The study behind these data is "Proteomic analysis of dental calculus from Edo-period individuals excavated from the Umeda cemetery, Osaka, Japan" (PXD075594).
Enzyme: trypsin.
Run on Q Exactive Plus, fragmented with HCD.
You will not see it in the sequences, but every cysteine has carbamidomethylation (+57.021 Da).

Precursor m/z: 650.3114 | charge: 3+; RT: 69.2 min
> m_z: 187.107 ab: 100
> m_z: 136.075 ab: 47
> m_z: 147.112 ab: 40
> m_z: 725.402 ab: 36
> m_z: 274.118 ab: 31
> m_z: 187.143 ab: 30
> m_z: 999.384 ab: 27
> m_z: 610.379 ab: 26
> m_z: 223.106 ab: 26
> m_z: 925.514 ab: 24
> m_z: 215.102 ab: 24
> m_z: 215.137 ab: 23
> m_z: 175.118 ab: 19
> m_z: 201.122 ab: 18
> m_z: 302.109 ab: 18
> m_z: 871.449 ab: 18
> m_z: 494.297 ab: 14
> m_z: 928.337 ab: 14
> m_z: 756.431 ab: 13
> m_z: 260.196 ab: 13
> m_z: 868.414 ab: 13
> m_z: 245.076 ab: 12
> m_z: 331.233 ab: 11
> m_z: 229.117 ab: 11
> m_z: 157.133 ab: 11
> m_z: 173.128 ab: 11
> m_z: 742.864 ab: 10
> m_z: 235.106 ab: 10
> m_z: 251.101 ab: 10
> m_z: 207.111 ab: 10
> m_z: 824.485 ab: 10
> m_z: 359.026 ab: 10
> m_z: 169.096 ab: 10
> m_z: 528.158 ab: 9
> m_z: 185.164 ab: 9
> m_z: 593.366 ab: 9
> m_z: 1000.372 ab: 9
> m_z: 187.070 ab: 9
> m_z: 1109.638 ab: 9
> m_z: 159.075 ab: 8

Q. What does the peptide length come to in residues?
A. Length: 17 residues.

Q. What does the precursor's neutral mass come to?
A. M = (m/z − 1.00728) × 3 = 1947.912 Da.

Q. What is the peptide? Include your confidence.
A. DVSYDEDSITVDGHRIK
Probability correct: 0.99

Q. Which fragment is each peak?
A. 136.075 (imm(Y)), 147.112 (y1), 173.128 (internal SI-CO), 187.107 (a2), 187.143 (internal IT-CO), 201.122 (internal SI), 215.102 (b2), 215.137 (internal IT), 223.106 (internal SY-CO), 245.076 (internal DE), 251.101 (internal SY), 260.196 (y2), 610.379 (y5), 725.402 (y6), 742.864 (y13^2+), 824.485 (y7), 925.514 (y8)

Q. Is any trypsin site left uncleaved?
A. 1, namely after R15.